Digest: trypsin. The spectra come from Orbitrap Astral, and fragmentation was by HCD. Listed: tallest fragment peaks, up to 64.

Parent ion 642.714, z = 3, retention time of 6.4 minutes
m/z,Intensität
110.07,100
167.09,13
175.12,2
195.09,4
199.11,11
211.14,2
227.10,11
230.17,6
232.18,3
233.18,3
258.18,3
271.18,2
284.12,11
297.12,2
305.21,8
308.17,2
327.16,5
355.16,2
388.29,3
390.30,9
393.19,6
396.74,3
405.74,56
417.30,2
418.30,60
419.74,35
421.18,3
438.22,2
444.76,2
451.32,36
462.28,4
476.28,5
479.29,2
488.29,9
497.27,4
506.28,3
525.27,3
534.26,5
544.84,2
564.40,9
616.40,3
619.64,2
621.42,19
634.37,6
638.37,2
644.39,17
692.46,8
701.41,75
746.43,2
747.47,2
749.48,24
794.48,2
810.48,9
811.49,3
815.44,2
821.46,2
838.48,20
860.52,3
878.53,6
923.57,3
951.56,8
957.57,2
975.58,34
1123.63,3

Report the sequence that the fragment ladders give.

The precursor at m/z 642.714 with charge 3+ has a neutral mass of 1925.120 Da.

y fragments, read from the C-terminus, starting with one water and one proton (19.018):
y1 451.32: +432.30 = K(+304.21)
y2 564.40: +113.08 = L/I
y3 621.42: +57.02 = G
y4 692.46: +71.04 = A
y5 749.48: +57.02 = G
y6 878.53: +129.05 = E
y7 975.58: +97.05 = P
Difference between MH+ and the last y ion: 950.55 = an unassigned stretch

b ladder from the N-terminus, baseline proton = 1.007:
b1 418.30: +417.29 = L/I with the terminal +304.21
b3 644.39: +226.09 = a gap consistent with E + P
b4 701.41: +57.02 = G
b5 838.48: +137.07 = H
b6 951.56: +113.08 = L/I

Reading, N- to C-terminus: [TMTpro]-L(226.09 Da)GHLPEGAGLK[TMTpro] (unresolved stretches are given as masses). Leu and Ile weigh the same, so both are written L.

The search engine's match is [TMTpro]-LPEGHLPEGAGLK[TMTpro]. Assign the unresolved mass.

226.09 = PE (calculated 226.095)
Total: 1925.123 Da calculated, 1925.120 Da from the precursor.

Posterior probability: 99%
Peak annotations:
110.07	immonium H
167.09	int GH-CO
195.09	int GH
199.11	int PE-CO
211.14	int LP
227.10	int PE
284.12	int PEG
305.21	whole tag
308.17	int GHL
355.16	int PEGA
390.30	a1
418.30	b1
419.74	b5(2+)
421.18	int PEGH
451.32	y1
476.28	b6(2+)
479.29	y7-H2O(2+)
488.29	y7(2+)
525.27	int PEGAGL
534.26	int PEGHL
544.84	y8(2+)
564.40	y2
616.40	a3
621.42	y3
644.39	b3
692.46	y4
701.41	b4
749.48	y5
810.48	a5
838.48	b5
860.52	y6-H2O
878.53	y6
923.57	a6
951.56	b6
957.57	y7-H2O
975.58	y7